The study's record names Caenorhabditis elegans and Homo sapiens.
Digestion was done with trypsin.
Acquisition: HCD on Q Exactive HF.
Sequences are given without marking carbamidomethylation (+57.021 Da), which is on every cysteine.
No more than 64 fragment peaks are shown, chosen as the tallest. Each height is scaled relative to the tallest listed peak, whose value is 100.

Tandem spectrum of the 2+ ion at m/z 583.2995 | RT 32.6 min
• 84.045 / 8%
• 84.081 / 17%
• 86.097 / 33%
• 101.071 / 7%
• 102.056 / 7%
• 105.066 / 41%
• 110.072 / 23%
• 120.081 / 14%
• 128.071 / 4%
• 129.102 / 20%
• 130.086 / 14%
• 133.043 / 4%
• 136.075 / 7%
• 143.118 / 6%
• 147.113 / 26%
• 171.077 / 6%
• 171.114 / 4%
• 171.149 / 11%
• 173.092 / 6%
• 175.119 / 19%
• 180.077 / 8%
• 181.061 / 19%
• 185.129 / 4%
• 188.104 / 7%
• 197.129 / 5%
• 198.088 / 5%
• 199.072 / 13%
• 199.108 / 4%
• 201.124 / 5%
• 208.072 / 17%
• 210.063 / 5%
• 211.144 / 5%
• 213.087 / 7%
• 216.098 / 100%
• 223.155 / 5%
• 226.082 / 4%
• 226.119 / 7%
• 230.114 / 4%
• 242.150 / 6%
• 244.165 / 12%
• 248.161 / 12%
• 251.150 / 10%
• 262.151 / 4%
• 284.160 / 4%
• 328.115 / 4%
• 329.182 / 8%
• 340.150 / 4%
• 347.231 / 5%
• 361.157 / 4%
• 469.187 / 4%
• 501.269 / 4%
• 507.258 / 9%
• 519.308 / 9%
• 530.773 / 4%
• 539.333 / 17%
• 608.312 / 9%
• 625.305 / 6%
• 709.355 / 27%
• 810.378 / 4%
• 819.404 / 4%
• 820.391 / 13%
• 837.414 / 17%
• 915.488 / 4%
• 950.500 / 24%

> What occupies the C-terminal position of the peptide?
K (lysine).

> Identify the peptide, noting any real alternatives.
1. SQLQTTCVTK - confident

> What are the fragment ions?
84.045 = imm(Q-NH3), 84.081 = imm(K-NH3), 86.097 = imm(L/I), 101.071 = imm(Q), 129.102 = y1-H2O, 130.086 = y1-NH3, 133.043 = imm(C(cam)), 147.113 = y1, 188.104 = a2, 198.088 = b2-H2O, 199.072 = b2-NH3, 201.124 = internal-VT, 216.098 = b2, 230.114 = internal-QT, 242.150 = internal-QL, 248.161 = y2, 329.182 = b3, 347.231 = y3, 361.157 = internal-TCV, 507.258 = y4, 530.773 = y9-H2O^2, 608.312 = y5, 709.355 = y6, 819.404 = y7-H2O, 820.391 = y7-NH3, 837.414 = y7, 950.500 = y8

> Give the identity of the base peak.
m/z 216.098 represents b2, namely the first 2 residues (SQ), charge 1+.

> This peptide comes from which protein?
UPF0375 protein C08F11.12 (C08F11.12, Q9U3R0, Caenorhabditis elegans), residues 23 to 32; number of other genes with the same peptide: 1.

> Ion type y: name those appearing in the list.
y1, y2, y3, y4, y5, y6, y7 and y8.